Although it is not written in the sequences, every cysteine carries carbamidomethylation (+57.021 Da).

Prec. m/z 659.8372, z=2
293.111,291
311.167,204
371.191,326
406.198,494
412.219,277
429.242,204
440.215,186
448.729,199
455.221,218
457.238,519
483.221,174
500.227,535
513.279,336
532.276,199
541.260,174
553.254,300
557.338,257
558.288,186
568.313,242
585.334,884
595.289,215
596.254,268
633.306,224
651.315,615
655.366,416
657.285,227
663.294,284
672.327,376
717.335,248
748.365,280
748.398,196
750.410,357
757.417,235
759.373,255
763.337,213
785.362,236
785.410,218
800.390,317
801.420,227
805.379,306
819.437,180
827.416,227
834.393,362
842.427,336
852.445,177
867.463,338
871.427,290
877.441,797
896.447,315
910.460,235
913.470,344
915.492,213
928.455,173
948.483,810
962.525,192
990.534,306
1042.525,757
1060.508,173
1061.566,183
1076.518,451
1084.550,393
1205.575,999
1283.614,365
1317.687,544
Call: LEQEAGTLASSGR
Probability: 0.99
PTMs: none
Elemental formula: C53H91N17O22
Explained intensity: 29%
Residues the ladder does not order: G6-L8, S10-R13
Ions assigned: [(371.191, "b3"), (406.198, "y4"), (500.227, "b4"), (553.254, "b5-H2O"), (651.315, "prec-NH3^2"), (748.398, "y8"), (801.420, "y9-H2O"), (819.437, "y9"), (842.427, "b8"), (896.447, "b9-NH3"), (913.470, "b9"), (948.483, "y10"), (1076.518, "y11"), (1205.575, "y12")]

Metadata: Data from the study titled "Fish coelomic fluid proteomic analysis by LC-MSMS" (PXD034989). enzyme=trypsin. Run on timsTOF Pro.